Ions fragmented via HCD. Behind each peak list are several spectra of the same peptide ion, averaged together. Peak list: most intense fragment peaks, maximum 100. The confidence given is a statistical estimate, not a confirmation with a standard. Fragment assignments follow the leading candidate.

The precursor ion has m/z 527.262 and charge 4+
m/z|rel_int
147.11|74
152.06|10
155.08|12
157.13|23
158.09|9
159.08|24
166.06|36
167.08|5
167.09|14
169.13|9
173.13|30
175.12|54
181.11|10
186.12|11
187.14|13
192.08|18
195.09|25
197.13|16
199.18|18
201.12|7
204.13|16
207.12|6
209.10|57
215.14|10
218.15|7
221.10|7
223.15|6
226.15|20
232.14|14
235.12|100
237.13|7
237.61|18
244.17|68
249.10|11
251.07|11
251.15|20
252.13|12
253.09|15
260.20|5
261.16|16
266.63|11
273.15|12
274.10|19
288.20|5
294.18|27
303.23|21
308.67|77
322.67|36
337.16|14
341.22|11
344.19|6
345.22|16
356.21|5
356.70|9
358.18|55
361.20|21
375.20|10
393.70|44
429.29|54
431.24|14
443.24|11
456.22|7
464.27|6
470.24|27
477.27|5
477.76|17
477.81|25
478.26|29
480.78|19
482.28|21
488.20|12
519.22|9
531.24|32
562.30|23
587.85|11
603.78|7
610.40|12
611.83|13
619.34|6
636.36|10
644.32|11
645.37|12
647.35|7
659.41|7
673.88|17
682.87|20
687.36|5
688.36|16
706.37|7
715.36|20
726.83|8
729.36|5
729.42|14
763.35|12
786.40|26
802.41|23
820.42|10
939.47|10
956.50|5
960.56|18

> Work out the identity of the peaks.
158.09: y(1)-NH3, 175.12: y(1), 181.11: a(2), 209.10: b(2), 232.14: y(2), 237.61: b(4)^2+, 322.67: b(6)^2+, 337.16: b(3), 345.22: y(3), 358.18: b(7)^2+, 393.70: b(8)^2+, 443.24: b(9)^2+, 464.27: y(4)-H2O, 482.28: y(4), 519.22: y(8)^2+, 531.24: b(5), 619.34: y(5), 644.32: b(6), 688.36: y(6)-H2O, 706.37: y(6), 715.36: b(7), 786.40: b(8), 802.41: y(7)-H2O, 820.42: y(7), 956.50: b(10)

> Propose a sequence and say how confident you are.
AHQHGIAAVALH[Phospho]NSHHIGR
How sure: almost certain